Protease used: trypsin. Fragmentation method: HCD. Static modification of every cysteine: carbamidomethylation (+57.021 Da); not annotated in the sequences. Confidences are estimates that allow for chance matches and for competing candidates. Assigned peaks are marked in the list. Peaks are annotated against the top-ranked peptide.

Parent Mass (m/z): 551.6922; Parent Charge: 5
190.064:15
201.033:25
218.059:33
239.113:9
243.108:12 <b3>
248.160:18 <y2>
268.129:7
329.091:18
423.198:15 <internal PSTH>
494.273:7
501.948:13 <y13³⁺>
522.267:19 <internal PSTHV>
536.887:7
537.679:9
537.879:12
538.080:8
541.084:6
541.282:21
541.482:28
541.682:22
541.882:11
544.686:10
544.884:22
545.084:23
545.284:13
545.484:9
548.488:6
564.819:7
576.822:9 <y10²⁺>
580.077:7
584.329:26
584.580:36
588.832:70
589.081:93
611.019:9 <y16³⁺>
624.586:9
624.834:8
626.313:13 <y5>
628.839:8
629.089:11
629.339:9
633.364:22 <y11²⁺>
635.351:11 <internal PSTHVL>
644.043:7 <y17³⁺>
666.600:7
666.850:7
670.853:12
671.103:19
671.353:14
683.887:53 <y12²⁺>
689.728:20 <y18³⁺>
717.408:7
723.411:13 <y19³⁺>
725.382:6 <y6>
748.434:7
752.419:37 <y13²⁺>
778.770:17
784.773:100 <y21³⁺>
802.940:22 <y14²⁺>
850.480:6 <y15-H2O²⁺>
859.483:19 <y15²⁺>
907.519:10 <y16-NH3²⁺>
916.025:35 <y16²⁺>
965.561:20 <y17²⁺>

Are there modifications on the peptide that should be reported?
No, none to report.

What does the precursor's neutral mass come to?
It comes to 2753.425 Da, via (m/z − 1.00728) × 5.

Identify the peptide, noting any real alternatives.
- GQGCPSTHVLLTHTISRIAVSYQTK: 99%

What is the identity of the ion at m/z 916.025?
m/z 916.025: y16²⁺, the last 16 residues (LLTHTISRIAVSYQTK), charge 2+.